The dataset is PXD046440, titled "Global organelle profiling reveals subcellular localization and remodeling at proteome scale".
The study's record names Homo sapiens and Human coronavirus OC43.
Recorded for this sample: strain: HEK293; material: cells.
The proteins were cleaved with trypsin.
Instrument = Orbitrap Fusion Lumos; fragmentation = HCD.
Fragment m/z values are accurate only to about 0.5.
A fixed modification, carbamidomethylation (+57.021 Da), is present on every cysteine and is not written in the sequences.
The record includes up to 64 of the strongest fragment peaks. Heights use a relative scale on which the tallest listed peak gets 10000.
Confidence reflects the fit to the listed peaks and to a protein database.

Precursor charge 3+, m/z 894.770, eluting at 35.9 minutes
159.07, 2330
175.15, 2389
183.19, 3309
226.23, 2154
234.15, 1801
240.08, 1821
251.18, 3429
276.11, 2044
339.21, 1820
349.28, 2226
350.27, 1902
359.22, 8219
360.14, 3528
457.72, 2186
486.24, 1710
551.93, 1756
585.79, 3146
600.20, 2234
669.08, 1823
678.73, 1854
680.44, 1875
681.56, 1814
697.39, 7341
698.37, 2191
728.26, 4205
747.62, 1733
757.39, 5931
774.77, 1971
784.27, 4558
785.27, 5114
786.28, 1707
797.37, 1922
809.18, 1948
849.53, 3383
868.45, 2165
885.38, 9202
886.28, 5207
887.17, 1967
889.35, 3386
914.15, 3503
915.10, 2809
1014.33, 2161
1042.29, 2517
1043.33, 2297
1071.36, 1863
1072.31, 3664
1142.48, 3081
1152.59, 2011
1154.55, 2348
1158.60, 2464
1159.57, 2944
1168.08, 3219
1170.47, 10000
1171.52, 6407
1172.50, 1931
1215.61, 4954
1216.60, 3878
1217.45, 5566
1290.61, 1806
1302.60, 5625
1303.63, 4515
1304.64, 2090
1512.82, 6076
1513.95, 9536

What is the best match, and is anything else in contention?
ERAEGGQGEQQPLSGSWTSPQLPSR, probability 99%

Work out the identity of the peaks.
1170.47 [b11]; 885.38 [y8]; 359.22 [y3]; 697.39 [y6]; 1171.52 [b11 M+1]; 1512.82 [y14]; 1302.60 [y12]; 886.28 [y8 M+1]; 785.27 [b8]; 1215.61 [y11]; 784.27 [y7]; 1303.63 [y12 M+1]; 728.26 [b7]; 1216.60 [y11 M+1]; 585.79 [b11++]; 1158.60 [y10]; 175.15 [y1]; 159.07 [imm W]; 600.20 [b6]; 349.28 [y6++]; 698.37 [y6 M+1]; 457.72 [b9++]; 868.45 [y8-NH3]; 797.37 [b16-H2O++]; 339.21 [b3-H2O]; 486.24 [b4]; 786.28 [b8 M+1]